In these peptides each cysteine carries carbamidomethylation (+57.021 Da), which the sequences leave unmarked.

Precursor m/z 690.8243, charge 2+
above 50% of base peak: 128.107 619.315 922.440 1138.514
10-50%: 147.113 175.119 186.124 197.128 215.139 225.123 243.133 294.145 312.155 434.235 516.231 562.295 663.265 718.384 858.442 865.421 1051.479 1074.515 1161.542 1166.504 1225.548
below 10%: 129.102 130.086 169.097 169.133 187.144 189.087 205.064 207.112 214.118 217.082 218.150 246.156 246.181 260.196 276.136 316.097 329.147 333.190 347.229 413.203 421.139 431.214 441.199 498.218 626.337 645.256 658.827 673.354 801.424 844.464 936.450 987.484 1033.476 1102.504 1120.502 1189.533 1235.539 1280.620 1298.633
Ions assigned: y1 175.119, y2 246.156, y3 333.190, y4 434.235, y5 562.295, y6 619.315, y7 718.384, y8 865.421, y9 922.440, y10 1051.479, y11 1138.514, y12 1225.548, b2 243.133, b5 516.231, b6 663.265, y8-CH4SO 801.424, y9-CH4SO 858.442, y10-CH4SO 987.484, y10-H2O 1033.476, y11-CH4SO 1074.515, y11-H2O 1120.502, y12-CH4SO 1161.542, b2-H2O 225.123, b3-H2O 312.155, b4-H2O 441.199, b5-H2O 498.218, b6-H2O 645.256, a1 128.107, a2 215.139, parent-CH4SO^2 658.827, int TS 189.087, int GM[Oxidation] 205.064, int SE 217.082, int SEGM[Oxidation] 421.139
Putative IDs:
#1 [Acetyl]-LSSEGM[Oxidation]VGQTSAR: 80%
Observed mass: 1379.634 Da

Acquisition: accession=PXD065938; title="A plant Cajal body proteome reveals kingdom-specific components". This one is from Nicotiana benthamiana. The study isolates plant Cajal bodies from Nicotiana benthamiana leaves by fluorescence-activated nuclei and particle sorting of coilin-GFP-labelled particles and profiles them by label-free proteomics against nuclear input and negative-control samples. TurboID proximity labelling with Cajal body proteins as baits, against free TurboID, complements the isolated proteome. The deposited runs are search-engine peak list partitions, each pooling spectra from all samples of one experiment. Conditions of this sample: material: leaf nuclear fractions and isolated Cajal bodies; extract: fluorescence-activated sorted nuclei and particles, crosslink reversed; method: label-free, Orbitrap Exploris 480, top20 HCD; pooled peak list. The protease used was trypsin. Processing: isotope clusters collapsed and converted to charge 1; other peaks left as measured.